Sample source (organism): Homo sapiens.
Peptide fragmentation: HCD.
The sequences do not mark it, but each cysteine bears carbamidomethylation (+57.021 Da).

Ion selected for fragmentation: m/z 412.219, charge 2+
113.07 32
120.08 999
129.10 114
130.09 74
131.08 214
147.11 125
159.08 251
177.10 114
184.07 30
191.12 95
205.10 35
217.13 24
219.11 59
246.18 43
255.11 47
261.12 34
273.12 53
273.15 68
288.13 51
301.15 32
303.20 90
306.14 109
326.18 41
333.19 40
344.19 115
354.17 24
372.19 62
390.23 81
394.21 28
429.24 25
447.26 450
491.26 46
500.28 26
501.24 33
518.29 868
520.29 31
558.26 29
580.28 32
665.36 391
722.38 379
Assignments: 147.11 (y1); 246.18 (y2); 303.20 (y3); 390.23 (y4); 447.26 (y5); 518.29 (y6); 665.36 (y7); 333.19 (y7++); 722.38 (y8); 159.08 (b2); 306.14 (b3); 129.10 (y1-H2O); 130.09 (y1-NH3); 429.24 (y5-H2O); 500.28 (y6-H2O); 288.13 (b3-H2O); 131.08 (a2); 177.10 (internal GF-CO); 191.12 (internal FA-CO); 205.10 (internal GF); 219.11 (internal FA); 273.12 (internal AGSG); 301.15 (internal GSGV); 120.08 (imm F)
Ranked matches:
* TGFAGSGVK | confident, 99%
Modifications: none | Formula: C36H58N10O12 | Calculated mass: 822.4236 Da | Share of listed intensity explained: 87% | Source protein: Nitric oxide synthase-interacting protein (NOSIP, Q9Y314) | Species: Homo sapiens